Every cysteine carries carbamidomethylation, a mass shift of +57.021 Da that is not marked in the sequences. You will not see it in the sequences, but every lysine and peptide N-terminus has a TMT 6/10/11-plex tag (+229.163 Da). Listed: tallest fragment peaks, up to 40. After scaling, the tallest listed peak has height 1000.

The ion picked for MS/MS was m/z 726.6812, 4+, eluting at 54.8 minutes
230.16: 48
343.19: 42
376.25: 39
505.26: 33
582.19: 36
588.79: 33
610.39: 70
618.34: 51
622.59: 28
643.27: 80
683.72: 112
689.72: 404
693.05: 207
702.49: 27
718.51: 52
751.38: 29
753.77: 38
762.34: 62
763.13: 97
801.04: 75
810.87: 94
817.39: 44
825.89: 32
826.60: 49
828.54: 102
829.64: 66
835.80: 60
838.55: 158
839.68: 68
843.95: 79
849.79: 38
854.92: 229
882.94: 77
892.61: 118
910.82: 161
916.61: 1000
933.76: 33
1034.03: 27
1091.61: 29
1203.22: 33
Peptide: IGPILDNSTLQSEVKPILEK with a sodium ion in place of a proton (+21.982 Da) (unlocalised), 90%
From protein: Serine/threonine-protein phosphatase 2A 65 kDa regulatory subunit A alpha isoform (PPP2R1A, P30153)
Position in protein: 547-566
Neutral mass: 2902.696 Da
Fragment ions: 343.19 b1, 376.25 y1, 505.26 y2, 588.79 y11³⁺, 610.39 b4, 622.59 y12³⁺, 683.72 y14-H2O³⁺ or y14-NH3³⁺, 689.72 y14³⁺, 718.51 y8²⁺, 810.87 b13²⁺, 825.89 y10²⁺, 828.54 y5, 829.64 y5 M+1, 838.55 b6, 839.68 b6 M+1, 854.92 y19³⁺

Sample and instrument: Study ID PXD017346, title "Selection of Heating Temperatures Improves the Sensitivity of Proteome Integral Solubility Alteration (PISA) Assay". The sample was taken from Homo sapiens. The study evaluates how the choice of heating temperatures affects the sensitivity of the proteome integral solubility alteration (PISA) thermal shift assay. Human cell line lysate was treated with a ligand (here 10 mM NAD) or control, heated at selected temperatures (52 and 54 °C), and the soluble fractions were compared by TMT-based quantitative proteomics. Experimental condition: material: cell line lysate. Proteins were digested with trypsin. For these measurements the instrument was Orbitrap Fusion and fragmentation was done by CID. Fragment tolerance: 0.5 m/z.